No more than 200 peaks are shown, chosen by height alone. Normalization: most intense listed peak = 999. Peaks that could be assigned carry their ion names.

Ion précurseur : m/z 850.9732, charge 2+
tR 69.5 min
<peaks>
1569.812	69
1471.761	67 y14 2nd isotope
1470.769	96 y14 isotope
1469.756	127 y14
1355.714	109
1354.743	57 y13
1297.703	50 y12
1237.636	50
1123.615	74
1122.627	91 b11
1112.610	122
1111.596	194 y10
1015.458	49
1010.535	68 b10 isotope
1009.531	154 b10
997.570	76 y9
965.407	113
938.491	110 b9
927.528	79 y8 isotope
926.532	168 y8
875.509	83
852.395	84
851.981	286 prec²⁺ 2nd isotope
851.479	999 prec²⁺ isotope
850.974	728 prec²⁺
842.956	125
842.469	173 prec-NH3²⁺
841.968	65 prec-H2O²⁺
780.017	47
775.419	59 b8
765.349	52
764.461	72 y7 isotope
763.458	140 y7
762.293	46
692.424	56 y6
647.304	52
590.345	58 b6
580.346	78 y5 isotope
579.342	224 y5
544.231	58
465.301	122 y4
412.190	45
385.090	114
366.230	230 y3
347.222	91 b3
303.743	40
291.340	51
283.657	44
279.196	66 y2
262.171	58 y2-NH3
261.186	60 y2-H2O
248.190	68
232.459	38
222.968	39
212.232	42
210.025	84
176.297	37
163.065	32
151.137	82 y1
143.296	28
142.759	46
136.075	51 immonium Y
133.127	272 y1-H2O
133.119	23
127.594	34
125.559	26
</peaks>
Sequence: K(+4)VDGSVNAYAINVSQK(+4), 0.99
Molecular formula: C73H113[2H]8N21O25 | Monoisotopic mass: 1699.9345 Da | Mass error: -1.5 ppm | Matched intensity: 73% | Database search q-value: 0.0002 | Source protein: U4/U6.U5 small nuclear ribonucleoprotein 27 kDa protein (SNRNP27, Q8WVK2) | Protein positions: 119-134 | Taxon: Homo sapiens | Order taken from the database: K1-V2, S5-V6

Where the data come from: Organism: Homo sapiens. Sample details: strain: HEK293T; material: cells; extract: FLAG pull-down of PP7-tagged RNA. The protease used was trypsin. Instrument: Orbitrap Fusion (fragmentation by HCD).